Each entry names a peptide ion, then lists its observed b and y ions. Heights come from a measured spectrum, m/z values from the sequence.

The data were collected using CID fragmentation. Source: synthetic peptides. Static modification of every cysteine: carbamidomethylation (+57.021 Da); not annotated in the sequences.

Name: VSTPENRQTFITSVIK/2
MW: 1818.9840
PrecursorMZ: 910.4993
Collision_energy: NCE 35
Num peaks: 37
260.197 9 y2
288.155 4 b3
359.265 7 y3
446.297 25 y4
456.730 4 b8^2
507.254 4 b9^2
514.251 11 b5
518.805 4 y9^2
547.345 42 y5
580.788 14 b10^2
596.856 9 y10^2
628.294 37 b6
637.330 26 b11^2
653.878 51 y11^2
660.429 21 y6
687.854 16 b12^2
718.399 7 y12^2
731.370 11 b13^2
766.925 100 y13^2
780.904 16 b14^2
784.395 16 b7
807.497 21 y7
817.449 39 y14^2
837.446 23 b15^2
860.965 28 y15^2
1013.501 23 b9
1036.604 12 y9
1160.569 40 b10
1192.705 5 y10
1273.654 74 b11
1306.748 9 y11
1374.701 30 b12
1435.790 4 y12
1461.733 19 b13
1532.843 21 y13
1560.802 72 b14
1673.886 37 b15

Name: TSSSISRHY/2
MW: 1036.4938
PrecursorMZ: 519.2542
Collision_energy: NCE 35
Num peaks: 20
182.081 19 y1
189.087 8 b2
276.119 5 b3
319.140 22 y2
338.182 5 y5^2
363.151 13 b4
381.698 16 y6^2
425.214 81 y7^2
428.717 100 b8^2
468.730 46 y8^2
475.241 21 y3
476.235 8 b5
562.273 84 y4
563.267 21 b6
675.357 29 y5
719.368 27 b7
762.389 33 y6
849.421 33 y7
856.427 21 b8
936.453 3 y8

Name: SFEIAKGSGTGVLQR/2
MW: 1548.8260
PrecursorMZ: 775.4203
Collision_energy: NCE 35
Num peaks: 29
235.108 6 b2
303.178 2 y2
364.150 17 b3
416.262 5 y3
477.234 8 b4
501.788 11 y10^2
515.330 1 y4
537.307 6 y11^2
548.271 9 b5
572.352 7 y5
593.849 11 y12^2
658.370 9 y13^2
673.399 5 y6
676.366 2 b6
730.421 14 y7
731.904 6 y14^2
733.388 6 b7
817.453 16 y8
820.420 5 b8
874.474 100 y9
877.441 2 b9
978.489 1 b10
1002.569 32 y10
1073.606 29 y11
1134.579 2 b12
1186.690 3 y12
1247.663 1 b13
1315.733 1 y13
1375.722 2 b14

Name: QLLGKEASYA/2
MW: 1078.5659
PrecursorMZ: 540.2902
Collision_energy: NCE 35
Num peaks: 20
242.150 24 b2
253.118 19 y2
270.679 1 b5^2
340.150 11 y3
355.234 29 b3
370.719 1 b7^2
411.187 5 y4
412.255 9 b4
414.235 4 b8^2
419.719 6 y8^2
476.261 23 y9^2
495.766 94 b9^2
668.325 12 y6
669.393 11 b6
725.346 100 y7
740.430 35 b7
827.462 56 b8
838.430 32 y8
951.515 1 y9
990.525 5 b9

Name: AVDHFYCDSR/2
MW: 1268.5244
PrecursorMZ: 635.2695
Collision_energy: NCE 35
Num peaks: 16
262.151 69 y2
377.178 2 y3
423.199 11 b4
492.703 31 y7^2
537.209 12 y4
550.217 40 y8^2
570.267 22 b5
599.751 6 y9^2
700.272 45 y5
733.330 10 b6
847.340 48 y6
893.361 3 b7
984.399 8 y7
1008.388 100 b8
1095.420 2 b9
1099.426 10 y8

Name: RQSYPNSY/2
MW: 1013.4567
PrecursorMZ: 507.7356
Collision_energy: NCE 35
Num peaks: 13
182.081 17 y1
269.113 17 y2
316.661 2 b5^2
372.199 7 b3
373.683 3 b6^2
383.156 2 y3
417.199 48 b7^2
480.209 66 y4
535.262 100 b4
632.315 4 b5
643.272 7 y5
746.358 27 b6
833.390 31 b7

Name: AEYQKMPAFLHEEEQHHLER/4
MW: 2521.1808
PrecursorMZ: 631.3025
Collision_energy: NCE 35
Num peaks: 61
201.087 8 b2
277.656 18 y4^2
304.162 6 y2
316.826 2 y7^3
346.185 17 y5^2
359.841 3 y8^3
364.150 5 b3
402.855 8 y9^3
410.215 8 y6^2
417.246 23 y3
424.702 3 b7^2
439.553 3 b11^3
448.541 52 y10^3
460.221 5 b8^2
474.736 9 y7^2
482.568 5 b12^3
486.236 20 y11^3
492.209 9 b4
525.582 11 b13^3
533.755 8 b9^2
535.259 23 y12^3
539.257 15 y8^2
554.305 40 y4
558.938 12 y13^3
568.596 5 b14^3
590.297 8 b10^2
591.289 63 y14^3
603.779 52 y9^2
611.282 12 b15^3
620.304 3 b5
634.969 8 y15^3
656.969 12 b16^3
658.826 11 b11^2
672.308 100 y10^2
677.667 45 y16^3
691.363 9 y5
702.655 17 b17^3
720.353 5 y17^3
723.348 14 b12^2
728.850 32 y11^2
740.349 15 b18^3
751.344 17 b6
774.708 72 y18^3
783.364 20 b19^3
787.869 8 b13^2
802.384 26 y12^2
817.722 6 y19^3
819.422 5 y6
837.903 17 y13^2
848.397 2 b7
852.390 40 b14^2
886.429 85 y14^2
916.420 17 b15^2
919.434 11 b8
948.465 3 y7
951.949 25 y15^2
984.949 31 b16^2
1015.997 12 y16^2
1066.503 11 b9
1077.507 8 y8
1179.587 12 b10

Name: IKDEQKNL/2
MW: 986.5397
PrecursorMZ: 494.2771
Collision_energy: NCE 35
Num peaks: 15
242.186 18 b2
246.145 10 y2
357.213 14 b3
371.708 5 b6^2
374.240 9 y3
428.730 64 b7^2
437.735 100 y7^2
486.256 30 b4
502.298 8 y4
614.314 12 b5
631.341 12 y5
742.409 38 b6
746.368 77 y6
856.452 2 b7
874.463 5 y7

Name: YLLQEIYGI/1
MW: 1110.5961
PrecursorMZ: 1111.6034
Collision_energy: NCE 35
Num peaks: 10
352.187 2 y3
390.239 6 b3
518.297 8 b4
594.313 3 y5
647.340 37 b5
722.372 10 y6
760.424 75 b6
835.456 11 y7
923.487 100 b7
980.509 61 b8